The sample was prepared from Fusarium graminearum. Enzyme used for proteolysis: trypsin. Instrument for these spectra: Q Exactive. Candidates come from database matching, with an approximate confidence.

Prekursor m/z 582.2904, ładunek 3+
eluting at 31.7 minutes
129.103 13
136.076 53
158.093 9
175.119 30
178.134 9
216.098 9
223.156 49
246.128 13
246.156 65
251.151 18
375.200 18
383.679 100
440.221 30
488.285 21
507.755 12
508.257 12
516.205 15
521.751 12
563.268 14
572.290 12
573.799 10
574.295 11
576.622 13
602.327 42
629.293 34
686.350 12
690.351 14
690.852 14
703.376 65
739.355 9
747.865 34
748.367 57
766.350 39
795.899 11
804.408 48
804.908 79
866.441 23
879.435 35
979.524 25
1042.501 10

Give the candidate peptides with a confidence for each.
HIDREDLYTNLEAR
Match confidence: 0.99
Could also be: nothing close

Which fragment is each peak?
imm(Y) at 136.076 | y_1-NH3 at 158.093 | y_1 at 175.119 | int(TN) at 216.098 | a_2 at 223.156 | y_2 at 246.156 | b_2 at 251.151 | y_3 at 375.200 | b_6²⁺ at 383.679 | b_7²⁺ at 440.221 | y_4 at 488.285 | int(DRED) at 516.205 | b_8²⁺ at 521.751 | b_9-H2O²⁺ at 563.268 | p-NH3³⁺ at 576.622 | y_5 at 602.327 | b_10²⁺ at 629.293 | y_6-NH3 at 686.350 | y_11²⁺ at 690.351 | y_11²⁺ 13C at 690.852 | y_6 at 703.376 | y_12-NH3²⁺ at 739.355 | y_12²⁺ at 747.865 | y_12²⁺ 13C at 748.367 | b_6 at 766.350 | y_13-NH3²⁺ at 795.899 | y_13²⁺ at 804.408 | y_13²⁺ 13C at 804.908 | y_7 at 866.441 | b_7 at 879.435 | y_8 at 979.524 | b_8 at 1042.501

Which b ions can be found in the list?
b2, b6, b7, b8 and b10.

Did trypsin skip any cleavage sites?
1 left uncut: after R4.

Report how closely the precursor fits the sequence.
The error is -2.7 ppm relative to the theoretical m/z of 582.2919.

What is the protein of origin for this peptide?
Globin-sensor domain-containing protein (MDCFG202_LOCUS185322, A0A2H3GZQ6, Gibberella zeae), residues 8 to 21; number of other genes with the same peptide: 1.